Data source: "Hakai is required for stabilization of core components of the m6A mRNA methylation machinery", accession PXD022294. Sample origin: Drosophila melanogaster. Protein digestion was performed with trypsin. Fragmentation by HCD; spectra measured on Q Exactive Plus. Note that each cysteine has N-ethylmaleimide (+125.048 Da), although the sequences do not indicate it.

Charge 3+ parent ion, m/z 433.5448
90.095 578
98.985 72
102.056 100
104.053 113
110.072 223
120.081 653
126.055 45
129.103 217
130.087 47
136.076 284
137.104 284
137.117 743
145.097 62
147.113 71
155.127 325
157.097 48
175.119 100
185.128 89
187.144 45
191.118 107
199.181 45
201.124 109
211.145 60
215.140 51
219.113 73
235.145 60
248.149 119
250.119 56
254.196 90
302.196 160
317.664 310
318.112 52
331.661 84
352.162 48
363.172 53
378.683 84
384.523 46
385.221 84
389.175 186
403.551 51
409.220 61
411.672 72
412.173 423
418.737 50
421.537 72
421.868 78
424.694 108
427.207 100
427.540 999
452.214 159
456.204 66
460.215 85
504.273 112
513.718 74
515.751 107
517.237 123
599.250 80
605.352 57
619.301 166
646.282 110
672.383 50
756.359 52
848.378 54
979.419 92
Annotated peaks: 155.127 = y1, 302.196 = y2, 504.273 = y4, 619.301 = y5, 756.359 = y6, 378.683 = y6^2+, 460.215 = y7^2+, 517.237 = y8^2+, 137.117 = y1-H2O, 248.149 = b2-H2O, 363.172 = b3-NH3, 331.661 = b5-H2O^2+, 389.175 = b6-H2O^2+, 848.378 = b7-H2O, 424.694 = b7-H2O^2+, 979.419 = b8-H2O, 102.056 = a1, 427.540 = precursor-H2O^3+, 318.112 = internal DAM, 104.053 = imm M, 110.072 = imm H, 120.081 = imm F, 136.076 = imm Y
Interpretation: EK[Label:13C(6)15N(2)]NYHDAMFK[Label:13C(6)15N(2)]
Match probability: 99%
Elemental formula: C45[13C]12H83N11[15N]4O17S
Precursor mass error: +2.3 ppm
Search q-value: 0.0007
Order not shown by the fragments: E1-K2, A7-M8